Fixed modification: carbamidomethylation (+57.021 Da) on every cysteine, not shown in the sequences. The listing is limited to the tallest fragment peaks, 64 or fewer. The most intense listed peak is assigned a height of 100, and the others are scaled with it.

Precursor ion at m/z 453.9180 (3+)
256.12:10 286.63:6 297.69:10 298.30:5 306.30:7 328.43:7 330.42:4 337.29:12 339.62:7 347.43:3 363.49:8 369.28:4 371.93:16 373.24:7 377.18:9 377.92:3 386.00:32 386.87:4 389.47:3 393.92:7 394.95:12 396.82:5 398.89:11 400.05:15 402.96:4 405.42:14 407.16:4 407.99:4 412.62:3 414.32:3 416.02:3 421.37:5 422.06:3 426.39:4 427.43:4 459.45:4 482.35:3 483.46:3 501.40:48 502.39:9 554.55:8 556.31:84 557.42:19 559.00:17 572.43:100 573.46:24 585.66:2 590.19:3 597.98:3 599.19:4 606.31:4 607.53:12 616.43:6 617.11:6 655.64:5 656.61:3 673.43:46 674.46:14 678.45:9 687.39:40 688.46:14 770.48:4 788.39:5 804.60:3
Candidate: RVWNMTATRPK (confidence 0.99)
Mods: none | Elemental formula: C59H98N20O15S | Theoretical neutral mass: 1358.7241 Da | Mass error: +5.9 ppm | Matched intensity: 68% | Bond coverage: 7 of 10 | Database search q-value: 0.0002 | Protein's organism: Homo sapiens
Identified fragments:
y5+ 572.43
b4+ 556.31
y4+ 501.40
y6+ 673.43
b5+ 687.39
b6-H2O++ 386.00
y5+ 13C 573.46
b4+ 13C 557.42
b9++ 559.00
b10+++ 405.42
b5+ 13C 688.46
y6+ 13C 674.46
b10++ 607.53
b6++ 394.95
y6++ 337.29
b2+ 256.12
y4+ 13C 502.39
b6+ 788.39
a3+ 414.32

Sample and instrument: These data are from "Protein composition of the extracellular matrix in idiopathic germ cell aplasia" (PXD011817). organism=Homo sapiens. Sample conditions: material: testis decellularized extracellular matrix; clinical group: idiopathic non-obstructive azoospermia; extract: urea/thiourea/CHAPS/Zwittergent solubilized ECM proteins, tryptic FASP digest. Protease for the digest: trypsin. Acquisition was done on LTQ Orbitrap. Fragment masses are of low resolution, good to about 0.5 m/z.